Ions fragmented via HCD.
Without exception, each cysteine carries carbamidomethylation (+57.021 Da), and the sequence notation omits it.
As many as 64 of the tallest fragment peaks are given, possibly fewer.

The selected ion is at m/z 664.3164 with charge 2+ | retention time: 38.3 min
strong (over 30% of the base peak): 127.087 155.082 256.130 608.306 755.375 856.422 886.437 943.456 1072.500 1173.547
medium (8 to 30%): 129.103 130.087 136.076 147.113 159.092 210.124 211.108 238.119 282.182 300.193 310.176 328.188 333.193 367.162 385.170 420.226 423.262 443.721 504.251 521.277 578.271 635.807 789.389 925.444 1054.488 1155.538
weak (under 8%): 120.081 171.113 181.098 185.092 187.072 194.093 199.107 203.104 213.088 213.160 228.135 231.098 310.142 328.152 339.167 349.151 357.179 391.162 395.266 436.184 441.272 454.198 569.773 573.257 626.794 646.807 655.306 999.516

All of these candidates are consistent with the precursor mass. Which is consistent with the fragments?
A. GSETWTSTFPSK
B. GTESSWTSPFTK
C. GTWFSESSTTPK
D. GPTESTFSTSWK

D (GPTESTFSTSWK). Matched b and y fragment ions: 2 for A, 2 for B, 2 for C and 15 for D.

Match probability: 99%
Fragment matches:
imm F: 120.081
a2: 127.087
y1-H2O: 129.103
y1-NH3: 130.087
y1: 147.113
b2: 155.082
imm W: 159.092
PT-CO internal: 171.113
PT-H2O internal: 181.098
PT internal: 199.107
TE-CO internal: 203.104
TE-H2O internal: 213.088
a3: 228.135
TE internal: 231.098
b3-H2O: 238.119
b3: 256.130
PTE-H2O internal: 310.142
PTE internal: 328.152
y2: 333.193
a4: 357.179
b4-H2O: 367.162
b4: 385.170
y3: 420.226
b5-H2O: 454.198
y4-NH3: 504.251
y4: 521.277
b6: 573.257
y10-H2O²⁺: 578.271
y5: 608.306
y11-H2O²⁺: 626.794
y11²⁺: 635.807
parent-H2O²⁺: 655.306
y6: 755.375
y7: 856.422
y8-H2O: 925.444
y8: 943.456
y9-H2O: 1054.488
y9: 1072.500
y10-H2O: 1155.538
y10: 1173.547